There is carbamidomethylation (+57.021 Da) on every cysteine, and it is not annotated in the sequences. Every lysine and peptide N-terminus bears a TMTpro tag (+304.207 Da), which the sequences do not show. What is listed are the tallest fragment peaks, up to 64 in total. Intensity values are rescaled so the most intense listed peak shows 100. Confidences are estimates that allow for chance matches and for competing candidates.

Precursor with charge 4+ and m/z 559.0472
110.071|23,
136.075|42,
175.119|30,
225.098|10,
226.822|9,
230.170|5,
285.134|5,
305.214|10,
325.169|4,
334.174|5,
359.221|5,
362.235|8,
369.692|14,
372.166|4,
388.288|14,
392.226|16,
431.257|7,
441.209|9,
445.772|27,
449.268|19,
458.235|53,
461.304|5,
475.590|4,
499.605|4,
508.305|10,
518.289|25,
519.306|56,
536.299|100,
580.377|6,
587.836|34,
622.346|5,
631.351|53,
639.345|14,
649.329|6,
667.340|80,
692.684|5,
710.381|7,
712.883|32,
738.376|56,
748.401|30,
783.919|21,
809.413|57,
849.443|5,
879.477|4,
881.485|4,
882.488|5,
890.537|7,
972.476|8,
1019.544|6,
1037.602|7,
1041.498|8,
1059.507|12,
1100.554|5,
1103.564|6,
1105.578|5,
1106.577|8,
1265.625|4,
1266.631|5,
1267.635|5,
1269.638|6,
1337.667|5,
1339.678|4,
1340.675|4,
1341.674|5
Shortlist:
1. GSSMAAYSHFKPADR, firm, 99%
Modified residues: only the fixed ones
Chemical formula: C86[13C]14H155N23[15N]4O28S
Calculated monoisotopic mass: 2232.1607 Da
Precursor mass error: -0.4 ppm
Intensity explained: 85%
Cleavages seen: 12 of 14
From protein: Cytochrome c domain-containing protein (Bd0284, Q6MR17)
Location: 134-148
Organism: Bdellovibrio bacteriovorus
Observed mass: 2232.160 Da
Peaks accounted for: y1 (175.119); y4 (458.235); y5 (890.537); y5(2+) (445.772); y6 (1037.602); y6(2+) (519.306); y7(2+) (587.836); y7(3+) (392.226); y8(2+) (631.351); y9(2+) (712.883); y9(3+) (475.590); y10(2+) (748.401); y11(2+) (783.919); y12(2+) (849.443); b1 (362.235); b2 (449.268); b3 (536.299); b4 (667.340); b5 (738.376); b6 (809.413); b7 (972.476); b8 (1059.507); y4-NH3 (441.209); y8-H2O(2+) (622.346); b2-H2O (431.257); b3-H2O (518.289); b4-H2O (649.329); b8-H2O (1041.498); a3 (508.305); a4 (639.345); a5 (710.381); int SH (225.098); int HF (285.134); int SHF (372.166); int FK (580.377); immonium H (110.071); immonium Y (136.075); tag ion (305.214)

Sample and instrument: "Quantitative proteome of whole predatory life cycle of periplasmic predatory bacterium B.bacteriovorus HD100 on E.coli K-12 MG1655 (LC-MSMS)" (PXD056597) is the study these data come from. Organism of origin: Bdellovibrio bacteriovorus HD100. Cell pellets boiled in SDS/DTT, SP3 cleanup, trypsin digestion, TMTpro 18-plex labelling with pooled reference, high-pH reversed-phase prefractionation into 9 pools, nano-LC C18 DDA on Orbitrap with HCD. Sample conditions: strain: HD100 and K-12 MG1655; material: cell pellet; genotype: wild type; medium: Ca/HEPES buffer. Protein digestion was performed with trypsin. Data were collected on Orbitrap Fusion Lumos.